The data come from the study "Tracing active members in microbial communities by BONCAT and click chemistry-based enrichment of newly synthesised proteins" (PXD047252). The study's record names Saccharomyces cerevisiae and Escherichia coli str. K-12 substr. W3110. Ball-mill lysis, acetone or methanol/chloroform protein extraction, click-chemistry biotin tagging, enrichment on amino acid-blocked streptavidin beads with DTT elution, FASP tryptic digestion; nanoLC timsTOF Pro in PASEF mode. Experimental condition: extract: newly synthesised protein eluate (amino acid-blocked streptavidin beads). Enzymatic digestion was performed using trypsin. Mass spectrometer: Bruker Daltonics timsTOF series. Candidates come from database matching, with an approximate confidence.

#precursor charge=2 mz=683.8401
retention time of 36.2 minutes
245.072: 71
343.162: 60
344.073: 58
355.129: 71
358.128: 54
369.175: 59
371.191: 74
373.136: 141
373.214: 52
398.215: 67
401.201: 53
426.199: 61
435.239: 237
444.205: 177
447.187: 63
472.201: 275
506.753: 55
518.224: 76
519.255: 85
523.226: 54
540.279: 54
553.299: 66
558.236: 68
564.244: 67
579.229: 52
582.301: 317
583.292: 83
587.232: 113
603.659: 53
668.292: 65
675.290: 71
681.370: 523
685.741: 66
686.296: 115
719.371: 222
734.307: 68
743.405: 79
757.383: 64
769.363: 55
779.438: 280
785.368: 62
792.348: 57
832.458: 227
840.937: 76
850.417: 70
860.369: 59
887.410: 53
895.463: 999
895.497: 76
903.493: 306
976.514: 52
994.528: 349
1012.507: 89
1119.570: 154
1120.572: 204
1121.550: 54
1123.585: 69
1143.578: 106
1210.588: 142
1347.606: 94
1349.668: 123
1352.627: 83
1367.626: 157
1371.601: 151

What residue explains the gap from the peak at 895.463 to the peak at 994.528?
The spacing comes out at 99.065. That corresponds to valine (V), residue mass 99.068.

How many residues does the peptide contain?
The peptide has 12 residues.

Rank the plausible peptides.
* GADEVDVVFPYR: 0.90

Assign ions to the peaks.
  355.129 b4-H2O+
  373.136 b4+
  435.239 y3+
  444.205 a5+
  472.201 b5+
  582.301 y4+
  587.232 b6+
  668.292 b7-H2O+
  681.370 y5+
  686.296 b7+
  785.368 b8+
  895.463 y7+
  976.514 y8-H2O+
  994.528 y8+
  1123.585 y9+

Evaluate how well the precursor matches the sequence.
That is an error of +6.7 ppm, since the calculated m/z is 683.8355.